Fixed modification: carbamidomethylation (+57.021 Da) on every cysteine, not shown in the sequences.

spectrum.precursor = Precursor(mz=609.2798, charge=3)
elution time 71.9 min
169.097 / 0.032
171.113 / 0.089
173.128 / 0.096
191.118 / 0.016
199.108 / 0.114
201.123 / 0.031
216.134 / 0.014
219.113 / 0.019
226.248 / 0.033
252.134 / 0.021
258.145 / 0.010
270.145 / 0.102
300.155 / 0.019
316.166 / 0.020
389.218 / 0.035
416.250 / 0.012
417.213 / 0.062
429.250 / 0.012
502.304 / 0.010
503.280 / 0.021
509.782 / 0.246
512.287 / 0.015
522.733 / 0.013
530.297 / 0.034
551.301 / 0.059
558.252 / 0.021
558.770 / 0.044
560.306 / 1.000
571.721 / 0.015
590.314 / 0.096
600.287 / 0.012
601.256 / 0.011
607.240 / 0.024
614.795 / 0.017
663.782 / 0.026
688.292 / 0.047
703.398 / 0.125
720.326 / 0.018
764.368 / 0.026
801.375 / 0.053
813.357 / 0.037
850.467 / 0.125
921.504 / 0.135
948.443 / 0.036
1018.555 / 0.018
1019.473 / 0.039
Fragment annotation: y9 2+ (571.72), y10 2+ +A (607.24), y11 2+ +L (663.78), y12 2+ +L (720.33), y14 2+ +GE (813.36), b2 +SL (201.12), b3 +G (258.15), y9-H3PO4 2+ (522.73), y10-H3PO4 2+ (558.25), y11-H3PO4 2+ (614.80), y14-H3PO4 2+ (764.37), a2 (173.13)
Peptide: SLGELLASNSNNHFS(+79.97)R (possible); else SLGELLAS(+79.97)NSNNHFSR (unlikely); else SLGELLASNS(+79.97)NNHFSR (unlikely)

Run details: Taxon: Arabidopsis thaliana. The sample: strain: Col-0; genotype: wild type; material: root; treatment: abscisic acid (ABA); dose: 50 µM; time: 0 min; extract: phosphopeptide enrichment (HAMMOC). Digestion: trypsin. Tandem mass spectra were obtained on Q Exactive by means of HCD fragmentation.